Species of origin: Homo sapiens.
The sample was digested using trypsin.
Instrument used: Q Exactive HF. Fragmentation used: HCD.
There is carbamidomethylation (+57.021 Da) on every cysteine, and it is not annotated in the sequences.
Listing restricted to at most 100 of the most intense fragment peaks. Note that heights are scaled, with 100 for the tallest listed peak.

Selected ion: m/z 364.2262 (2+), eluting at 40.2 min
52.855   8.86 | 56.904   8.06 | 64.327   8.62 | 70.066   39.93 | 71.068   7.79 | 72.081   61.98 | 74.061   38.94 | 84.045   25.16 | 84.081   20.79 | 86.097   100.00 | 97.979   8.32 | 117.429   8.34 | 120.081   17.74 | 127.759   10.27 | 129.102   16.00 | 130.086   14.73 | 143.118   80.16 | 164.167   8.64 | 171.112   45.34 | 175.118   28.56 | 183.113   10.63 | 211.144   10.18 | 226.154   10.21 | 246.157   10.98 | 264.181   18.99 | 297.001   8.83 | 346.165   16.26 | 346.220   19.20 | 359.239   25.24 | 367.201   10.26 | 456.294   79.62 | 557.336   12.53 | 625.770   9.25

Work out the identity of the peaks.
L/I immonium	86.097
a2	143.118
y4	456.294
b2	171.112
P immonium	70.066
T immonium	74.061
y1	175.118
y3	359.239
y5	557.336
y2	246.157
int(PL)	211.144
P immonium isotope	71.068

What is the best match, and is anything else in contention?
GLTPLAR
Est. probability: 99%
Runners-up: none close

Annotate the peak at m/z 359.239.
Ion: y3. m/z: 359.239. Corresponds to the last 3 residues (LAR), charge 1+.

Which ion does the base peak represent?
The peak at m/z 86.097 belongs to L/I immonium, i.e. the immonium ion of leucine or isoleucine.